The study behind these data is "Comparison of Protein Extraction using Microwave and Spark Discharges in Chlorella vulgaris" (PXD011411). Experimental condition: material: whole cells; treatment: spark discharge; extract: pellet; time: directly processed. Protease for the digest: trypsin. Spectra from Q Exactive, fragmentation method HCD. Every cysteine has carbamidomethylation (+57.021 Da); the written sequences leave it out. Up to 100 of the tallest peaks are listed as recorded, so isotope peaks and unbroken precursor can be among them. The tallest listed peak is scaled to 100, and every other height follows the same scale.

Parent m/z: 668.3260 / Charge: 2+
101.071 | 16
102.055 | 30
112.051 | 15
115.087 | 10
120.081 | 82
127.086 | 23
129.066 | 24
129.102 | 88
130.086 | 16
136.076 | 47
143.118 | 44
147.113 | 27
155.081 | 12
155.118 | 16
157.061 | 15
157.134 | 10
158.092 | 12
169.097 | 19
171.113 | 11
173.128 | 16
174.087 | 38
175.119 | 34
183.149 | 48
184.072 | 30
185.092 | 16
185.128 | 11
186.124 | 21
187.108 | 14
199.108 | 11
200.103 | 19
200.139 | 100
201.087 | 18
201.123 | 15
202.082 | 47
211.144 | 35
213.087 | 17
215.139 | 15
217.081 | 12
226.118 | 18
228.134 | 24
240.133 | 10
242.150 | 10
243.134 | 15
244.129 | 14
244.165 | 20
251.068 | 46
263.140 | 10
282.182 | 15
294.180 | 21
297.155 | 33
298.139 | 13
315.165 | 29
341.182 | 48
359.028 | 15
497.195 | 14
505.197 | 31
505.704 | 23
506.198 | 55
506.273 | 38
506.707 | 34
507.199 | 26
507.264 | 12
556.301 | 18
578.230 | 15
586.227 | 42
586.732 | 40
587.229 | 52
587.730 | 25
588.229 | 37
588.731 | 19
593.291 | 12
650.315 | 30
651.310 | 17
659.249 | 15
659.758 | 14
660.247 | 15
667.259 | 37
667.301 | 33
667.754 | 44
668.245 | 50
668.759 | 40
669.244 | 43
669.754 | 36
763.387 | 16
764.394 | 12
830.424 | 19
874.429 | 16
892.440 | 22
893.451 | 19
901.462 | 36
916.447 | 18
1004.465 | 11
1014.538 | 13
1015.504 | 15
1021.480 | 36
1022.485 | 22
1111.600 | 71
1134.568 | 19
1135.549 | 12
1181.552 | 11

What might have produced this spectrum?
NSIEELGSPDKF
Certainty: high

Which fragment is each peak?
294.180 y(2); 593.291 y(5); 650.315 y(6); 892.440 y(8); 1021.480 y(9); 1134.568 y(10); 202.082 b(2); 315.165 b(3); 874.429 y(8)-H2O; 1004.465 y(9)-NH3; 184.072 b(2)-H2O; 297.155 b(3)-H2O; 298.139 b(3)-NH3; 174.087 a(2); 341.182 int(PDK); 102.055 immonium E; 120.081 immonium F; 893.451 y(8) 13C; 1022.485 y(9) 13C

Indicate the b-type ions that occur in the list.
b2 and b3.

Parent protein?
PsbP C-terminal domain-containing protein (D9Q98_003781, A0A9D4YXG9), residues 130 to 141.

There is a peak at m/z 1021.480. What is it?
The signal at m/z 1021.480 is annotated y(9): the last 9 residues (EELGSPDKF), charge 1+.

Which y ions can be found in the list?
y2, y5, y6, y8, y9 and y10.